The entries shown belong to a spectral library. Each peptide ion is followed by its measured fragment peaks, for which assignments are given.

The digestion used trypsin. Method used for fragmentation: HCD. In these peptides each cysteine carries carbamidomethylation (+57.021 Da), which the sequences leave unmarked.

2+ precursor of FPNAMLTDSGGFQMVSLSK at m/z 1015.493
200.141 [22]
201.123 [22] [SL internal]
212.104 [60] [PN internal]
216.137 [17] [y2-H2O]
217.135 [57] [a2]
228.134 [16]
229.491 [21]
234.145 [58] [y2]
245.130 [29] [b2]
278.114 [35]
283.141 [96] [PNA internal]
314.134 [34]
317.125 [19]
317.218 [24]
359.174 [46] [b3]
391.199 [20]
393.140 [29]
402.215 [48] [a4]
414.183 [67] [PNAM internal]
427.217 [28]
430.209 [72] [b4]
434.263 [100] [y4]
485.251 [43]
506.226 [26]
510.239 [21]
527.269 [18] [y10^2]
533.249 [23]
533.340 [23] [y5]
547.280 [20]
561.252 [47] [b5]
604.816 [19]
646.344 [32]
664.368 [30] [y6]
758.392 [19]
857.405 [21]
871.412 [18]
890.416 [26] [b8]
951.457 [23]
996.515 [24] [y9]
997.494 [22]
998.509 [24]
1006.987 [21] [p-NH3^2]
1026.498 [27]
1053.550 [40] [y10]
1091.489 [21] [b11]
1134.502 [26]
1138.558 [19]
1140.584 [51] [y11]
1141.557 [30]
1167.552 [20]
1249.542 [22]
1255.592 [51] [y12]
1278.650 [27]
1350.699 [19]
1356.649 [99] [y13]
1358.635 [24]
1366.627 [36] [b13]
1412.615 [48]
1413.598 [33]
1469.739 [84] [y14]
1600.783 [41] [y15]
1601.755 [20]
1672.823 [25]
1786.882 [26]
Reliability: 0.99

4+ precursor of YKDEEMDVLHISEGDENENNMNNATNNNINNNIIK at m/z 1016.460
292.166 [17] [b2]
300.132 [17] [NNA internal]
373.281 [18] [y3]
425.183 [22]
426.199 [16]
487.324 [22] [y4]
592.312 [25]
601.368 [30] [y5]
630.780 [46] [b10^2]
667.310 [27]
685.315 [20]
715.409 [81] [y6]
720.369 [28] [y13-NH3^2]
741.367 [24]
782.324 [22]
788.331 [25]
796.393 [19]
809.375 [17]
828.501 [45] [y7]
853.378 [27]
871.394 [51]
881.390 [33] [b15^2]
896.696 [33]
902.370 [20]
931.718 [22]
932.382 [28]
942.532 [43] [y8]
945.913 [33] [b16^2]
960.420 [18]
976.450 [30]
998.514 [24]
999.485 [100]
1002.925 [31] [b17^2]
1007.495 [23]
1008.433 [22]
1010.438 [25]
1011.421 [20]
1056.571 [44] [y9]
1064.490 [17]
1067.444 [30] [b18^2]
1067.929 [20]
1091.498 [22]
1116.464 [22]
1123.509 [53] [b9]
1124.970 [27]
1125.490 [39]
1153.595 [30] [y10-NH3]
1165.524 [21]
1170.622 [50] [y10]
1181.987 [42]
1182.509 [38]
1239.503 [25]
1247.498 [18]
1260.589 [22]
1271.667 [65] [y11]
1304.042 [20] [b22^2]
1343.692 [31]
1373.641 [35] [b11]
1480.720 [55]
1505.093 [23]
Reliability: 0.99

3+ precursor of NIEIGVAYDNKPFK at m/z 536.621
155.118 [19]
157.098 [7] [GV internal]
171.114 [6] [IG internal]
173.129 [44]
175.120 [5]
183.113 [20]
197.129 [12]
200.140 [100] [a2]
201.123 [14]
207.114 [7] [AY-CO internal]
211.109 [7] [b2-NH3]
215.139 [34] [IE-CO internal]
217.081 [10]
225.124 [12] [IE-H2O internal]
228.135 [30] [b2]
233.166 [5]
235.109 [4] [AY internal]
243.134 [11] [IE internal]
245.078 [7]
245.129 [4] [PF internal]
249.161 [6]
254.151 [4]
258.144 [8]
260.198 [4]
261.161 [6]
270.183 [5] [IGV internal]
276.155 [10]
281.051 [4]
282.147 [5] [EIG-H2O internal]
288.205 [6]
294.182 [6] [y2]
299.064 [6]
300.158 [6] [EIG internal]
323.130 [7]
340.156 [7] [b3-NH3]
353.221 [10]
357.178 [13] [b3]
371.230 [4]
381.215 [7]
391.236 [23] [y3]
415.038 [4]
422.229 [4]
423.227 [5]
423.811 [5]
456.238 [8] [y7^2]
491.755 [12] [y8^2]
519.327 [5] [y4]
569.798 [11] [y10^2]
575.255 [5]
592.286 [4]
603.350 [17]
626.349 [5] [b6]
633.376 [12] [y5]
682.388 [10]
716.437 [7]
731.403 [9]
748.398 [17] [y6]
812.437 [4]
829.459 [7]
845.474 [16]
911.467 [24] [y7]
959.510 [5]
982.503 [37] [y8]
1138.591 [14] [y10]
Reliability: 0.99